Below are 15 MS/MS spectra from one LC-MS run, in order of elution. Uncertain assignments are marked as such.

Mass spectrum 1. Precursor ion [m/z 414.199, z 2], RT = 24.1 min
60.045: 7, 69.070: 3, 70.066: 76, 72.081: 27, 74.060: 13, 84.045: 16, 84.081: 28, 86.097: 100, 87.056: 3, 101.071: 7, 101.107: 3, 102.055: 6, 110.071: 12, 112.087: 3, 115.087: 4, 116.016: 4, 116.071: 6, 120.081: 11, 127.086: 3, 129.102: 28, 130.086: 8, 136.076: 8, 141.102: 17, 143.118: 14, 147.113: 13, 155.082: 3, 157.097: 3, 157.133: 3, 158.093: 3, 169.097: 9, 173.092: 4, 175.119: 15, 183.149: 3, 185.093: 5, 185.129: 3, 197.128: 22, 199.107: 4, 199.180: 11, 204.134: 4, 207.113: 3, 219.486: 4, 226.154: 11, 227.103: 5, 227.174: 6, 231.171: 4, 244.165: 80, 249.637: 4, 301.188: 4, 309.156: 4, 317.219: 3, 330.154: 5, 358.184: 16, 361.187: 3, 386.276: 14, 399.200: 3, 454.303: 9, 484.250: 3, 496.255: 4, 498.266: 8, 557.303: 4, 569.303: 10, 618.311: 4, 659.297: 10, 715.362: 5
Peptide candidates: unidentified

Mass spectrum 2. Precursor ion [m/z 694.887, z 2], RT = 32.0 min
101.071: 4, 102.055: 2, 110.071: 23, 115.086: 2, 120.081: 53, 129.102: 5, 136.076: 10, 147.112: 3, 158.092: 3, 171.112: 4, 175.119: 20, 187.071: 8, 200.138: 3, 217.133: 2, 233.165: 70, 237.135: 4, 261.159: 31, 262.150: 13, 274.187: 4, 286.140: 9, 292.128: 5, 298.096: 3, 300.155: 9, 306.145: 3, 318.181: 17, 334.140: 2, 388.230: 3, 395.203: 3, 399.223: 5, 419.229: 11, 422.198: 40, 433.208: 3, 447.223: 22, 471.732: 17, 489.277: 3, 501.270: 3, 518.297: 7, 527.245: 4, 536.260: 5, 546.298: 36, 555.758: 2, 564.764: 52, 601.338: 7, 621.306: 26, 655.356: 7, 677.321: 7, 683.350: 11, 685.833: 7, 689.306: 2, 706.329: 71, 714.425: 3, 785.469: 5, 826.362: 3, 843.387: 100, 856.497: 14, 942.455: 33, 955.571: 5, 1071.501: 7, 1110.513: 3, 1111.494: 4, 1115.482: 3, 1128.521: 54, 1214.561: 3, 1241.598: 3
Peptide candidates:
  AAYQVAALPK[Carbamidomethyl]GSR (prob. 40%)
Fragment annotation:
101.071	immonium Q
115.086	a2
136.076	immonium Y
158.092	y1-NH3
175.119	y1
262.150	y2
306.145	b3
601.338	y5
714.425	y6
785.469	y7
856.497	y8
955.571	y9

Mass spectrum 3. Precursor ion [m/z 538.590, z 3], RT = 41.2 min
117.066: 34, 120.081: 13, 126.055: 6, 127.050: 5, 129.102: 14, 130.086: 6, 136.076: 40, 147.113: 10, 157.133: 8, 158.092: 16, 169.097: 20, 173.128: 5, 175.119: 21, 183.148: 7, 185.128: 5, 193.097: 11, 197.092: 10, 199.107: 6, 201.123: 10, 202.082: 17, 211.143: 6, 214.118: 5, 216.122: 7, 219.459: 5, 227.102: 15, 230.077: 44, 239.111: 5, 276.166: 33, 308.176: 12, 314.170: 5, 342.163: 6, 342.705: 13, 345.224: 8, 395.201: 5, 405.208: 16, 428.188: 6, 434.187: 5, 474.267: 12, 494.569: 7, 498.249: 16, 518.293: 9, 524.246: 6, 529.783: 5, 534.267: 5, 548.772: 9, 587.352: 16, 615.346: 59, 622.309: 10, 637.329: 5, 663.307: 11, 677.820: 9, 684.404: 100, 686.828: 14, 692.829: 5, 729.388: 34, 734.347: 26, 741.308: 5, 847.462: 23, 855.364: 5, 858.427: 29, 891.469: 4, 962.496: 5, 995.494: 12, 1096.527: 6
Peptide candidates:
  [Carbamidomethyl]-SPEFTHENPLETR (prob. 70%)
Fragment annotation:
117.066	a1
120.081	immonium F
158.092	y1-NH3
175.119	y1
214.118	a2
276.166	y2
308.176	y5++
405.208	y3
434.187	b7-H2O++
498.249	y8++
518.293	y4
548.772	y9++
615.346	y5
622.309	y10++
677.820	y11-H2O++
686.828	y11++
729.388	y6
858.427	y7
995.494	y8
1096.527	y9

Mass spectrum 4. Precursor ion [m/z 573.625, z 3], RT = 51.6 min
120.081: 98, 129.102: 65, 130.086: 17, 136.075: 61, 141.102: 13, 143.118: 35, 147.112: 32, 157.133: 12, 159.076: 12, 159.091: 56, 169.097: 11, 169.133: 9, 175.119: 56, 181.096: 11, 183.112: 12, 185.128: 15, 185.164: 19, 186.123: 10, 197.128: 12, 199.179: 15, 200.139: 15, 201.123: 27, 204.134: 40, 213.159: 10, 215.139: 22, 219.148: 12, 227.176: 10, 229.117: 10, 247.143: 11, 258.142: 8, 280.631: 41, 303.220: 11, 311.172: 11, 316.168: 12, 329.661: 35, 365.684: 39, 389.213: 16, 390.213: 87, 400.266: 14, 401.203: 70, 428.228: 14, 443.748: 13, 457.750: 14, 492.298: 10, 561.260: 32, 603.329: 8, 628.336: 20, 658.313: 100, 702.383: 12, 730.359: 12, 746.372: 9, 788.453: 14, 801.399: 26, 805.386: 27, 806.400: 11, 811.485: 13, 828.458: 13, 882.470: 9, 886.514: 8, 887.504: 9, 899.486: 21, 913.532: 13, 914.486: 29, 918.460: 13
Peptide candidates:
  HLDH[Carbamidomethyl]VAALFPGDVDR (prob. 30%)
  H[Carbamidomethyl]LDHVAALFPGDVDR (prob. 30%)
  [Carbamidomethyl]-HLDHVAALFPGDVDR (prob. 5%)
Fragment annotation under the best match:
120.081	immonium F
175.119	y1
280.631	b4++
329.661	y6++
365.684	b6++
389.213	y3
401.203	b7++
457.750	b8++
561.260	y5
658.313	y6
730.359	b6
801.399	b7
805.386	y7
914.486	b8
918.460	y8

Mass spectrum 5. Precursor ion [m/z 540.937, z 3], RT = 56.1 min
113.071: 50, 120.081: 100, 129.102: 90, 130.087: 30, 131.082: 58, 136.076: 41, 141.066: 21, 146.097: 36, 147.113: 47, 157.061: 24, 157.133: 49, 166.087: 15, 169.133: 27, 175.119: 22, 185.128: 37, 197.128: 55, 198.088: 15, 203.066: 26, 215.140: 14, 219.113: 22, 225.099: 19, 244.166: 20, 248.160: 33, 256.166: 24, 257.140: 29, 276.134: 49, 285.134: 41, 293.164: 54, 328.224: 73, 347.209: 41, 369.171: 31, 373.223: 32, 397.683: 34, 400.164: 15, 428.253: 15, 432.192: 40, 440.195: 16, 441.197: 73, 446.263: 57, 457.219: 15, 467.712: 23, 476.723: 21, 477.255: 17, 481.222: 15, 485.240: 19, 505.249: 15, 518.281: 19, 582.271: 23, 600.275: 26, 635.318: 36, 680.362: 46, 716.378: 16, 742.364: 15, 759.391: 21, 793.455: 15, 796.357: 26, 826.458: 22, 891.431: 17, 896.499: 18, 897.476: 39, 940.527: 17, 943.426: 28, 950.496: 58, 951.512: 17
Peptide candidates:
  SDGTIAAITEKETHF isolated at M+1 (prob. 40%)
Fragment annotation:
120.081	immonium F
166.087	y1
203.066	b2
285.134	y2-H2O
891.431	y7

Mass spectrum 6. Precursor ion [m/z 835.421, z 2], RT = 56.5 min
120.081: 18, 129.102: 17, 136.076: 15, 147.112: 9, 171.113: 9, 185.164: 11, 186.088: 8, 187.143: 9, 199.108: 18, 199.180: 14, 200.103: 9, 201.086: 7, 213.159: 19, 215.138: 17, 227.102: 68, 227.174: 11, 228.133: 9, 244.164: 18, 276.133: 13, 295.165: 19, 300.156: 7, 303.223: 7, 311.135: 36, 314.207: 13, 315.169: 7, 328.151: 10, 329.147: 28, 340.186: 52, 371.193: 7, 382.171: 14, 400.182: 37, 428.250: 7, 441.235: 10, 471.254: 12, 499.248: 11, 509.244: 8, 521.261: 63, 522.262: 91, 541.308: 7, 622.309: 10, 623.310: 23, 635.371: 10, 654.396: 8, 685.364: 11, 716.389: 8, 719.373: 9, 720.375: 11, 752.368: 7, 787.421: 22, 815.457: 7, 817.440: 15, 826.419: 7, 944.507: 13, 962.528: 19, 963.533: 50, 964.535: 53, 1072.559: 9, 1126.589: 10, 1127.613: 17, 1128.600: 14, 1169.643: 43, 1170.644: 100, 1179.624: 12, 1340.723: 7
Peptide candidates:
  ANDPSLQEVN[Deamidated]LNNIK (prob. 60%)
  ANDPSLQEVNLN[Deamidated]NIK (prob. 15%)
  ANDPSLQEVNLNN[Deamidated]IK (prob. 5%)
Fragment annotation under the best match:
129.102	y1-H2O
147.112	y1
186.088	b2
471.254	y4-NH3
685.364	y12++
716.389	y6
815.457	y7
826.419	precursor-H2O++
944.507	y8
1072.559	y9

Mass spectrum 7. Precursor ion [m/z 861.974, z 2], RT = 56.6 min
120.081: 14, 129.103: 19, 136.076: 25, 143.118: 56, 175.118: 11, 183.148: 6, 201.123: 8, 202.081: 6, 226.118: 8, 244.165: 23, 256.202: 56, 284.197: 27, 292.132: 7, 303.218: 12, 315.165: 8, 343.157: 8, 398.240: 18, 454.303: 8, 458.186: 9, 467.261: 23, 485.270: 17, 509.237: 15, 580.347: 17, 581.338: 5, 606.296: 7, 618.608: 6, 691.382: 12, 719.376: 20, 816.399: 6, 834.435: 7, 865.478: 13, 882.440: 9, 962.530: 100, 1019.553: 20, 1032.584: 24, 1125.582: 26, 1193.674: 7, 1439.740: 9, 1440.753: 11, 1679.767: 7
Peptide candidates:
  [Carbamidomethyl]-LINSLYPPGQEPIPK (prob. 70%)
Fragment annotation:
129.103	y1-H2O
136.076	immonium Y
143.118	a1
201.123	internal SL
202.081	internal NS
244.165	y2
256.202	a2
284.197	b2
315.165	internal INS
398.240	b3
454.303	y4
467.261	b4-H2O
485.270	b4
509.237	internal PPGQE
580.347	b5-H2O
865.478	y8
962.530	y9
1439.740	y13
1440.753	y13 iso1

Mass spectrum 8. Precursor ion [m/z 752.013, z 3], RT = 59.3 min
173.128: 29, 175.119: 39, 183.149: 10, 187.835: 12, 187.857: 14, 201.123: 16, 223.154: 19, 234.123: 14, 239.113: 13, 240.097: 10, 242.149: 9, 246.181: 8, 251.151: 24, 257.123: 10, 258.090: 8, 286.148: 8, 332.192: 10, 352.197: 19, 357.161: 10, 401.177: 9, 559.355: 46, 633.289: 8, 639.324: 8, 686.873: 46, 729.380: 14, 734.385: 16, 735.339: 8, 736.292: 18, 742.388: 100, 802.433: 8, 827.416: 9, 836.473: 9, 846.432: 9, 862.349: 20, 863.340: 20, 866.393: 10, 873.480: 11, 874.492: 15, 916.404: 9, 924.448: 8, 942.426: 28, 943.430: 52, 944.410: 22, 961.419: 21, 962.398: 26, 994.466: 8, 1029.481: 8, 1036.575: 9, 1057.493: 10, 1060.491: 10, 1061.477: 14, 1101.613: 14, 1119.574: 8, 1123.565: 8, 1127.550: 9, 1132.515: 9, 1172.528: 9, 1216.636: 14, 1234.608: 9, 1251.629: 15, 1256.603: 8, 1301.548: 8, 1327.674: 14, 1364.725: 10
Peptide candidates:
  QFYDQALQQAVVDDDAN[Deamidated]NAK (prob. 80%)
  QFYDQALQQAVVDDDANN[Deamidated]AK (prob. 5%)
Source protein: CD81 antigen (CD81, P60033); Location: 125-144; Protein's organism: Homo sapiens
Fragment annotation under the best match:
201.123	y2-NH3
332.192	y3
633.289	y6
736.292	b6-NH3
863.340	y8
866.393	b7
944.410	y9-H2O
962.398	y9
994.466	b8
1061.477	y10
1132.515	y11

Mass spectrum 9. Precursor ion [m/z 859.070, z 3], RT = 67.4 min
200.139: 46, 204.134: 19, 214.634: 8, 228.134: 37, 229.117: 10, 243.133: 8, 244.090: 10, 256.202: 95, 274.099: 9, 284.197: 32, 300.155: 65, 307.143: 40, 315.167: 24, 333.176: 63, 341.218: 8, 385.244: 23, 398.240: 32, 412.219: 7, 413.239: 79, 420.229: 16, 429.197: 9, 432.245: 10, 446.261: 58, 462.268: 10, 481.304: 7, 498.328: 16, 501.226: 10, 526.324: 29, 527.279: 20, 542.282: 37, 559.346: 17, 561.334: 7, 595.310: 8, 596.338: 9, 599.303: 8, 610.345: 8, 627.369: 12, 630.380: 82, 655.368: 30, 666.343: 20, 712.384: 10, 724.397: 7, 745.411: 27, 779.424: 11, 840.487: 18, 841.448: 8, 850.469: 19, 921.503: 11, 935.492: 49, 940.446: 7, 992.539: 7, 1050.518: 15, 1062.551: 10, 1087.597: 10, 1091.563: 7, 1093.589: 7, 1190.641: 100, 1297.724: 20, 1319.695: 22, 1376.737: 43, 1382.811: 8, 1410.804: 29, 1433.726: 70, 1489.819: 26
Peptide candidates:
  [Carbamidomethyl]-TDLNPDNLQGGDDLDPNYVLSSR (prob. 35%)
Fragment annotation:
274.099	b2
462.268	y4
501.226	b4
561.334	y5
724.397	y6
935.492	y8
940.446	b8
1050.518	y9

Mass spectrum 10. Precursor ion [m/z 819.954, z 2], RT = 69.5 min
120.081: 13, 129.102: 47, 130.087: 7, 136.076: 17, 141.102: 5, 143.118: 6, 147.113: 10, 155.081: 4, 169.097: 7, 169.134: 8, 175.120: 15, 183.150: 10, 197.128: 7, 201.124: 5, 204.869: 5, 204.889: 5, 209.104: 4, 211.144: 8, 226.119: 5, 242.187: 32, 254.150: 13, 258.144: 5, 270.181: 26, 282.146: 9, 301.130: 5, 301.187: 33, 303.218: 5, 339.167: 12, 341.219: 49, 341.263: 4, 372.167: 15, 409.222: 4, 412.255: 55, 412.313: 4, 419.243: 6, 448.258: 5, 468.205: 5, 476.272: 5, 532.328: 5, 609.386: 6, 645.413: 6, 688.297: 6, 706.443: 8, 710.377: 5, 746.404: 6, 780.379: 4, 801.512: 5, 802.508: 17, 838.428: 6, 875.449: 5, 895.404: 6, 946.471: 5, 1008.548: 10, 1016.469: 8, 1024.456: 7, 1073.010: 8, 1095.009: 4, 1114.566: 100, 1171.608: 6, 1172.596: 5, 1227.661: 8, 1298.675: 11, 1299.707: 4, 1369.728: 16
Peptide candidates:
  [Carbamidomethyl]-VLAALPAAELVQAC[Carbamidomethyl]R (prob. 70%)
Fragment annotation:
129.102	a1
141.102	internal PA-CO
169.097	internal PA
175.120	y1
183.150	internal LP-CO
211.144	internal LP
242.187	a2
270.181	b2
341.219	b3
412.255	b4
746.404	y6
875.449	y7
946.471	y8
1114.566	y10
1227.661	y11
1298.675	y12
1369.728	y13

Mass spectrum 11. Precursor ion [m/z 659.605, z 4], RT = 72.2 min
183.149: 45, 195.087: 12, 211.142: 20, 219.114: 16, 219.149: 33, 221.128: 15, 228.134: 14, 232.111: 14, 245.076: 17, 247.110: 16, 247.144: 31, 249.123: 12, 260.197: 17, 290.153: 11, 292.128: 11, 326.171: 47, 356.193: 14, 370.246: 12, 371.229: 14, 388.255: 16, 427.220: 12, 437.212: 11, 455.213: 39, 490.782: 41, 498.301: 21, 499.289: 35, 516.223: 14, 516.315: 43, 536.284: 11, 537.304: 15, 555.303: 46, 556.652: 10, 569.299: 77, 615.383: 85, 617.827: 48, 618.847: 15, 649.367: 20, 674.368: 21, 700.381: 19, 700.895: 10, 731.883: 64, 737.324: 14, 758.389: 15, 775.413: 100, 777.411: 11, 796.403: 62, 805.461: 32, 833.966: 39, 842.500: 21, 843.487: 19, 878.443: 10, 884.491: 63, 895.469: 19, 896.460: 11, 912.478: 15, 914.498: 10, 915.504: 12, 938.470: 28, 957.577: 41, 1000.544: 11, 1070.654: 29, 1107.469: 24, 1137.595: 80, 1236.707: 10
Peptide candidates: no peptide assigned

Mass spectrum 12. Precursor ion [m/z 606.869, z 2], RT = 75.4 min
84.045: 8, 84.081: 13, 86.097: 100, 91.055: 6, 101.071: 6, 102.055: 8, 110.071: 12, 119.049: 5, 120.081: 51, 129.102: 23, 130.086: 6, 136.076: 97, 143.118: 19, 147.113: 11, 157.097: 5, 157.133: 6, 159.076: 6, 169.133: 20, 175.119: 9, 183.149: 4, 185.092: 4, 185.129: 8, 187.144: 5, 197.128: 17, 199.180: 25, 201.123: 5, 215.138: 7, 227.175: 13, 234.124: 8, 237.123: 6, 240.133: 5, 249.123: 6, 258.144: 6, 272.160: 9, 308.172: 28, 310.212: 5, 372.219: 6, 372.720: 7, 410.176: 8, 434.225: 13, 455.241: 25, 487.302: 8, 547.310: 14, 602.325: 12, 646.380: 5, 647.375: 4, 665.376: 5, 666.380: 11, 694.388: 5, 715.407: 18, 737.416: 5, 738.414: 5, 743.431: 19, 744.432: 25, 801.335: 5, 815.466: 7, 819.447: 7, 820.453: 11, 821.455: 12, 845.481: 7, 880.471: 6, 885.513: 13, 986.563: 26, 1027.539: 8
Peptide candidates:
  LLTGLLDLQAR (prob. 95%)
Source protein: 4-aminobutyrate aminotransferase, mitochondrial (ABAT, P80404); Location: 415-425; Protein's organism: Homo sapiens
Fragment annotation:
84.045	immonium Q-NH3
86.097	immonium L/I
101.071	immonium Q
175.119	y1
199.180	a2
227.175	b2
272.160	internal LTG
310.212	b3-H2O
487.302	y4
602.325	y5
715.407	y6
885.513	y8
986.563	y9

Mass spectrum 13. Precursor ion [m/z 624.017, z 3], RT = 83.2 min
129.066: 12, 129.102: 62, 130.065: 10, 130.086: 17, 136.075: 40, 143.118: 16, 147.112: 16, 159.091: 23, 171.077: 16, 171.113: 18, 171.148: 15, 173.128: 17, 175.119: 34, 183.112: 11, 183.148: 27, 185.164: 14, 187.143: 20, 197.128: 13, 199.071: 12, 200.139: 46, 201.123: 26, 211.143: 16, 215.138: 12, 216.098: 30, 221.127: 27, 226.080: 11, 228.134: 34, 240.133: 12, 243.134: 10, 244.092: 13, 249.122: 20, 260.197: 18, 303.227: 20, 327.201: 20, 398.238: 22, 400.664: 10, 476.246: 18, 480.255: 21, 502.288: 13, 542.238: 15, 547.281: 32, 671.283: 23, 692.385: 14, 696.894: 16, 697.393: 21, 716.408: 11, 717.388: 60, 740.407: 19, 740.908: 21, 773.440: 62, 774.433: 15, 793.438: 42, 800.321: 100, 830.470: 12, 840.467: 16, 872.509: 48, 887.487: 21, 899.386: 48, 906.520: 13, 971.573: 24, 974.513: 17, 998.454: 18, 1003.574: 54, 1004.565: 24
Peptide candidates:
  [Carbamidomethyl]-GLVAVITGGASGLGLATAER (prob. 65%)
Fragment annotation:
175.119	y1
200.139	a2
216.098	internal TGG
228.134	b2
327.201	b3
398.238	b4
476.246	y4
547.281	y5
717.388	y7
830.470	y8
887.487	y9

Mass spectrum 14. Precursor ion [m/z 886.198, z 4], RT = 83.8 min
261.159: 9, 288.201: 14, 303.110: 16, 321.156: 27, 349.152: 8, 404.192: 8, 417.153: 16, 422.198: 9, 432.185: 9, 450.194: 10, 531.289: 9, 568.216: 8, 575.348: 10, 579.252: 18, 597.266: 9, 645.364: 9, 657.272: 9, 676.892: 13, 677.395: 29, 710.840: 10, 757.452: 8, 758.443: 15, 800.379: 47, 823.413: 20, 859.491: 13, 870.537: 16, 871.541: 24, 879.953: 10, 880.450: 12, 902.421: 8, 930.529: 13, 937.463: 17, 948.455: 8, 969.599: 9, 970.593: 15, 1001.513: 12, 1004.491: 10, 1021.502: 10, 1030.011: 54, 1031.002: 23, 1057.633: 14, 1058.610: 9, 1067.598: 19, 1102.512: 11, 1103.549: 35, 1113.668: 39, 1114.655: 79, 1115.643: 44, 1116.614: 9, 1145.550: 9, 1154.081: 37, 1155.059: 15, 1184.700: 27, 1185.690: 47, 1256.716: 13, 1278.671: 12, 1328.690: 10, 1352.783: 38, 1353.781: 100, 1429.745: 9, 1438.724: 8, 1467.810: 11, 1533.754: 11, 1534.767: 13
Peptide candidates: unassigned

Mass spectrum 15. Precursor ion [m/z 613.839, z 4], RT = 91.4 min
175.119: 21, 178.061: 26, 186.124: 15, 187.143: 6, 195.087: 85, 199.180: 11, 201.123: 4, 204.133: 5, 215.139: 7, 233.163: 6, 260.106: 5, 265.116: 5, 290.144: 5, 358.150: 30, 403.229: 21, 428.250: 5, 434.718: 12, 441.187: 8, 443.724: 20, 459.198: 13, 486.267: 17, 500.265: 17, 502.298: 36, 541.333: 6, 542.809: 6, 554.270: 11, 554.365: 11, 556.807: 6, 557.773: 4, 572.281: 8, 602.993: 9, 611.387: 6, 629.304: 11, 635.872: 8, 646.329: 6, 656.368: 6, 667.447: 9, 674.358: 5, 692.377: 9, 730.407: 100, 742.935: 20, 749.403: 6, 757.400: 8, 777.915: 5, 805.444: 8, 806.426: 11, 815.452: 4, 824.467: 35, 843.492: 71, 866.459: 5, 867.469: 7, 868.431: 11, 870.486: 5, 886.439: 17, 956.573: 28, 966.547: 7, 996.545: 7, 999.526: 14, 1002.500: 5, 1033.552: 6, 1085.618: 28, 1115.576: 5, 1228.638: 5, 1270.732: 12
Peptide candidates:
  KGLIAAIC[Carbamidomethyl]AGPTALLAH[Carbamidomethyl]EIGFGSK (prob. 30%)
Fragment annotation:
186.124	b2
233.163	b5-H2O++
554.365	b6
667.447	b7
749.403	y14++
777.915	y15++
1002.500	y9
1115.576	y10

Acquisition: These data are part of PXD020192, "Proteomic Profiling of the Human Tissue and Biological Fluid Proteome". The sample comes from Homo sapiens. Sample details: material: medulla oblongata; clinical group: normal. Protease used: trypsin. Spectra were recorded on Q Exactive HF using HCD fragmentation.